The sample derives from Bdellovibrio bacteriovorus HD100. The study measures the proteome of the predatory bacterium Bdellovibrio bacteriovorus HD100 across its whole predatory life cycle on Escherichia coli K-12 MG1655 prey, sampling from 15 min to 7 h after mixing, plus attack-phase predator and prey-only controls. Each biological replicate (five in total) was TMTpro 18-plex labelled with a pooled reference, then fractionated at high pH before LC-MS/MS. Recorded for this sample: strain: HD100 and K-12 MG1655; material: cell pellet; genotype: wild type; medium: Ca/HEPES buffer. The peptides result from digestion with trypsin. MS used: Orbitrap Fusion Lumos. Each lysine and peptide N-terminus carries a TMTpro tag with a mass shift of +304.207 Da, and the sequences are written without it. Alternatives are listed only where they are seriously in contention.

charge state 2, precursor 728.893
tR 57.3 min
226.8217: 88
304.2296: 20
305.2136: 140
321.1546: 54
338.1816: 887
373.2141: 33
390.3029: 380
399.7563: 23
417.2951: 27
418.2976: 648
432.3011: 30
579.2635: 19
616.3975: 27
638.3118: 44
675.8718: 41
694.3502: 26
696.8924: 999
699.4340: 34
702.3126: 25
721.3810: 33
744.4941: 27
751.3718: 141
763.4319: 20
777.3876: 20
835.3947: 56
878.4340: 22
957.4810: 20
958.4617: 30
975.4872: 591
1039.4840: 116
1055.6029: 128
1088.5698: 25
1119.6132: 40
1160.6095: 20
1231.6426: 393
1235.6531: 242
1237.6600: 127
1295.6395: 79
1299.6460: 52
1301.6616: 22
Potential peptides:
#1 IPTM[Oxidation]VAADYR 0.90
Chemical formula: C58[13C]7H106N14[15N]2O19S
Share of listed intensity explained: 71%
Backbone bonds with an ion: 4 of 9
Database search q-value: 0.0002
Protein: Citrate synthase (cit, Q6MK98)
Position in protein: 143-152
Order taken from the database: P2-T3, V5-D8, Y9-R10
What each peak is: tag ion (305.2136); y2-NH3 (321.1546); y2 (338.1816); a1 (390.3029); b1 (418.2976); b3 (616.3975); y6 (694.3502); precursor-CH4SO²⁺ (696.8924); b4-CH4SO (699.4340); b4 (763.4319); y7-CH4SO (777.3876); y8-CH4SO (878.4340); y9-CH4SO (975.4872); y9 (1039.4840); b8-CH4SO (1055.6029)